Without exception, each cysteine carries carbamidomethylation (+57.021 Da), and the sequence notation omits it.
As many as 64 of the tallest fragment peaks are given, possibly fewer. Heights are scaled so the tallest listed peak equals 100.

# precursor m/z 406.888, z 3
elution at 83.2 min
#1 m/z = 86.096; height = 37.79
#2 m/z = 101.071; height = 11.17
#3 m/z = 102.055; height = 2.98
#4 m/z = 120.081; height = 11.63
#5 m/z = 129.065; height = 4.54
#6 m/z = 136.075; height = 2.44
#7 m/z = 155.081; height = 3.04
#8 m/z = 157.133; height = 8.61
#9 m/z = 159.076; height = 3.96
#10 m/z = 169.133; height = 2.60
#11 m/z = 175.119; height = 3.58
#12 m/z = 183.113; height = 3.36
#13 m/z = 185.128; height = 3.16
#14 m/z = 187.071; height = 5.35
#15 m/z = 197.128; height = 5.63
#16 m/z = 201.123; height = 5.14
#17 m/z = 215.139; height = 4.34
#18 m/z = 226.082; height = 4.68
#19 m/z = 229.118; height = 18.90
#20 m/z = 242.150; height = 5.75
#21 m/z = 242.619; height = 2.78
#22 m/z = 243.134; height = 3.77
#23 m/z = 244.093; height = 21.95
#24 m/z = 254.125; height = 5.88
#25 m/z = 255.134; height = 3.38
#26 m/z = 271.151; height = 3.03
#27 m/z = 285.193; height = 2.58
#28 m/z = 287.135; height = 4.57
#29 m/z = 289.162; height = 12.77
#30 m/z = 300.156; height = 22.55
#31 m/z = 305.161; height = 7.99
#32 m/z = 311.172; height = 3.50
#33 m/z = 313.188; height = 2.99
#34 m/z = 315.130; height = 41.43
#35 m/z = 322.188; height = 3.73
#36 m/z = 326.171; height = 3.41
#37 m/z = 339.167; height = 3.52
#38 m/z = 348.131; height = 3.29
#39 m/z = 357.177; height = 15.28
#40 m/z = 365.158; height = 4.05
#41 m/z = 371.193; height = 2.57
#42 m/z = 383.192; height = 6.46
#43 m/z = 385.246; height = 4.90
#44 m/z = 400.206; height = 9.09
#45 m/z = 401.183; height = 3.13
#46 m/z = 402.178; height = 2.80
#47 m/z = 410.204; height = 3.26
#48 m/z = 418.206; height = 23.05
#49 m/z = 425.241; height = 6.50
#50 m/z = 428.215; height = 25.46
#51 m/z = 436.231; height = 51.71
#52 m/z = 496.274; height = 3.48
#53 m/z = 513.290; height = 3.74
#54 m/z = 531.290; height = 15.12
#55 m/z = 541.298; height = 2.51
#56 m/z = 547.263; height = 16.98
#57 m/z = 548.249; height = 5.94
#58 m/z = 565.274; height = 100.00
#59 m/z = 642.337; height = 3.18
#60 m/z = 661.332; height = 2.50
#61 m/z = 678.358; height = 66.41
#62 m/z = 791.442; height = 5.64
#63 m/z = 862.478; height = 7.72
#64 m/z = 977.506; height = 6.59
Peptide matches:
* GAIDAIIENRF (0.99)
Mods: none | Matched intensity: 72% | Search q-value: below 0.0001 | From protein: ATP-dependent Clp protease proteolytic subunit (KIW84_030541, A0A9D5AWC5) | Position in protein: 319-329 | Organism: Pisum sativum | Neutral mass: 1217.642 Da
Peak assignments:
* 86.096 = Imm-L/I
* 101.071 = a2
* 102.055 = Imm-E
* 120.081 = Imm-F
* 129.065 = b2
* 157.133 = int(AI-CO)
* 159.076 = int(DA-CO)
* 185.128 = int(AI)
* 187.071 = int(DA)
* 201.123 = int(ID-CO)
* 215.139 = int(IE-CO)
* 226.082 = int(EN-H2O)
* 229.118 = int(ID)
* 242.150 = b3
* 243.134 = int(IE)
* 244.093 = int(EN)
* 271.151 = int(NR)
* 300.156 = int(AID)
* 305.161 = y2-NH3
* 322.188 = y2
* 339.167 = b4-H2O
* 357.177 = b4
* 371.193 = int(AIDA)
* 410.204 = b5-H2O
* 428.215 = b5
* 436.231 = y3
* 541.298 = b6
* 547.263 = y4-H2O
* 548.249 = y4-NH3
* 565.274 = y4
* 661.332 = y5-NH3
* 678.358 = y5
* 791.442 = y6
* 862.478 = y7
* 977.506 = y8

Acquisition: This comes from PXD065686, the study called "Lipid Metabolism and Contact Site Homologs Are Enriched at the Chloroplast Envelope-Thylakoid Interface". Derived from Lathyrus oleraceus. Recorded for this sample: material: chloroplast membrane fraction; extract: sucrose gradient membrane fraction, in-gel tryptic digest. Digestion enzyme: trypsin. The instrument was Orbitrap Eclipse.